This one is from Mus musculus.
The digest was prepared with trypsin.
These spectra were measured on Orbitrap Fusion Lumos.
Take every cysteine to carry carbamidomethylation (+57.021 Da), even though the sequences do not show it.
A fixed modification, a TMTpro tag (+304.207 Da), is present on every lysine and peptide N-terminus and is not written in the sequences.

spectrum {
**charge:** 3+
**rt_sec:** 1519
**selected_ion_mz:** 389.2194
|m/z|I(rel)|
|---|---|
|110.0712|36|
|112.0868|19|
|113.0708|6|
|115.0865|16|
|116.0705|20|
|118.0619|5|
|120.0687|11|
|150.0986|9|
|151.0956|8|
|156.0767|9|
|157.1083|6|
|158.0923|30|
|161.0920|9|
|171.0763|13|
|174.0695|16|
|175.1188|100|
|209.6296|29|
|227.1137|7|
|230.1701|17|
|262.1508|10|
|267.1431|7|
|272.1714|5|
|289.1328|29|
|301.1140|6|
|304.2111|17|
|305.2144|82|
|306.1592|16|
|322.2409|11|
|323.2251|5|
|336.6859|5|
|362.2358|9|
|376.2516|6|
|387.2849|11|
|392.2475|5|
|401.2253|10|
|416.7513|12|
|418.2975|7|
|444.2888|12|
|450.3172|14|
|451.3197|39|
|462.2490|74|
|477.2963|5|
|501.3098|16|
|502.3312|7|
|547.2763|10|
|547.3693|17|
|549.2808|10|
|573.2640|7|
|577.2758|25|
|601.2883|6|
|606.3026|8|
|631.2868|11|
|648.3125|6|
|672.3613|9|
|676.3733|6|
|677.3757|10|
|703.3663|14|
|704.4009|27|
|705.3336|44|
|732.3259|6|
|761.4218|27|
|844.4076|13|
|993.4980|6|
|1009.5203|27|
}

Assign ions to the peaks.
y1 +R = 175.1188, y2 +M = 306.1592, y4 +GV = 462.2490, y5 +D = 577.2758, y6 +A = 648.3125, y7 +G = 705.3336, b4 = 704.4009, b5 +G = 761.4218, y1-H2O = 157.1083, y1-NH3 = 158.0923, y2-NH3 = 289.1328, y6-NH3 = 631.2868, b2-NH3 = 501.3098, int GADG = 301.1140, imm R-NH3 = 112.0868, intact tag = 305.2144

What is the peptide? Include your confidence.
RGADGVMR
Confidence: very strong, 99%
Next best: none found

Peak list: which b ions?
b4 and b5.